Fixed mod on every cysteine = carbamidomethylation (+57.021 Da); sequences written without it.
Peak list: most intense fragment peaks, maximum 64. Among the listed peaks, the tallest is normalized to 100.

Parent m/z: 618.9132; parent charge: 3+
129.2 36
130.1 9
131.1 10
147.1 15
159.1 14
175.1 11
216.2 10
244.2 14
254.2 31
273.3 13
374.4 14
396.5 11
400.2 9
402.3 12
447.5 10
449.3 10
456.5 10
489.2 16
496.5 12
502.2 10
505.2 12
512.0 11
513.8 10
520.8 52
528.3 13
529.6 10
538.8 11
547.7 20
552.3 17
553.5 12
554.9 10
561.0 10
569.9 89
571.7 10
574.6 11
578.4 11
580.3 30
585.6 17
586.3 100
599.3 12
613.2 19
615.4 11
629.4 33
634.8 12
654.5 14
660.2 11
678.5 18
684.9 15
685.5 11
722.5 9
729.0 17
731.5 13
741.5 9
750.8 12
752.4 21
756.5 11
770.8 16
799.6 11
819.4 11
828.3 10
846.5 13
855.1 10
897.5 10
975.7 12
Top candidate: TGNESGSNLS(ph)DS(ph)GSVKR
Certainty: 0.70
Competing matches: TGNESGSNLS(ph)DSGS(ph)VKR (prob. 0.15); TGNESGSNLSDS(ph)GS(ph)VKR (prob. 0.10)
Protein match: CAP-Gly domain-containing linker protein 2 (CLIP2, Q9UDT6)
Location: 198-214
Species: Homo sapiens
Observed mass: 1853.718 Da
Peak labels (top candidate):
129.2 36 ?
130.1 9 ?
131.1 10 a2
147.1 15 ?
159.1 14 b2
175.1 11 y1
216.2 10 ?
244.2 14 ?
254.2 31 ?
273.3 13 ?
374.4 14 b8++
396.5 11 ?
400.2 9 ?
402.3 12 y3 or b4
447.5 10 ?
449.3 10 y8-H3PO4++
456.5 10 ?
489.2 16 y4 or b5
496.5 12 ?
502.2 10 ?
505.2 12 ?
512.0 11 ?
513.8 10 ?
520.8 52 ?
528.3 13 ?
529.6 10 ?
538.8 11 ?
547.7 20 ?
552.3 17 ?
553.5 12 ?
554.9 10 y9++
561.0 10 ?
569.9 89 ?
571.7 10 b11++
574.6 11 ?
578.4 11 ?
580.3 30 ?
585.6 17 ?
586.3 100 prec-H3PO4+++
599.3 12 ?
613.2 19 prec-H2O+++
615.4 11 ?
629.4 33 ?
634.8 12 b13-H3PO4++ or y12-H3PO4++
654.5 14 ?
660.2 11 ?
678.5 18 b14-H3PO4++ or y13-H3PO4++
684.9 15 ?
685.5 11 ?
722.5 9 ?
729.0 17 ?
731.5 13 ?
741.5 9 ?
750.8 12 ?
752.4 21 ?
756.5 11 ?
770.8 16 ?
799.6 11 ?
819.4 11 ?
828.3 10 y7
846.5 13 ?
855.1 10 ?
897.5 10 y8-H3PO4
975.7 12 ?

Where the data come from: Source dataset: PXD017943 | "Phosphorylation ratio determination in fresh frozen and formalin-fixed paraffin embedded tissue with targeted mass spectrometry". Sample species: Homo sapiens. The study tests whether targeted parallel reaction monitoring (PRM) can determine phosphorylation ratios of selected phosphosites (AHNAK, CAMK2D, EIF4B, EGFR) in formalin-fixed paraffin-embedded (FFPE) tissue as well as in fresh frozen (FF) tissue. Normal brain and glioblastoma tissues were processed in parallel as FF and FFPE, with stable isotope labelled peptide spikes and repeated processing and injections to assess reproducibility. Conditions of this sample: material: formalin-fixed paraffin-embedded brain tissue; clinical group: glioblastoma multiforme. Source instrument: Orbitrap Fusion Lumos. Fragment tolerance: 0.5 m/z.